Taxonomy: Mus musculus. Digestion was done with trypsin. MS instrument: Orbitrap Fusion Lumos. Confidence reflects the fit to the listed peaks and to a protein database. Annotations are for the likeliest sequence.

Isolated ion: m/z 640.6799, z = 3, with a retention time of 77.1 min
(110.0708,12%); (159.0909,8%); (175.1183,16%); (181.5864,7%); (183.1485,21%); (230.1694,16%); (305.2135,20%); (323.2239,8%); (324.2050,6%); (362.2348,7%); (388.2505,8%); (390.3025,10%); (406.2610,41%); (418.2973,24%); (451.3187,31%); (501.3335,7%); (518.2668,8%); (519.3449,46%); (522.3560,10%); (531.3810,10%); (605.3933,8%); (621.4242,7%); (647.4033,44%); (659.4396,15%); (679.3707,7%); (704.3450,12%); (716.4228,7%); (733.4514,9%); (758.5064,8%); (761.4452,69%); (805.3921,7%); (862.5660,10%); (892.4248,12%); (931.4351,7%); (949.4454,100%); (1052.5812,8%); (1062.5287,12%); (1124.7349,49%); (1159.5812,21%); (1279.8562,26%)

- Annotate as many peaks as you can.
  175.12 [y1]; 518.27 [y4]; 704.35 [y5]; 805.39 [y6]; 892.42 [y7]; 949.45 [y8]; 1062.53 [y9]; 1159.58 [y10]; 406.26 [b1]; 519.34 [b2]; 647.40 [b3]; 761.45 [b4]; 931.44 [y8-H2O]; 501.33 [b2-H2O]; 733.45 [a4]; 159.09 [immonium W]; 305.21 [intact tag]

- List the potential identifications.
  [+304.2071]-TIQNPIGSTWNTQR
Certainty: 99%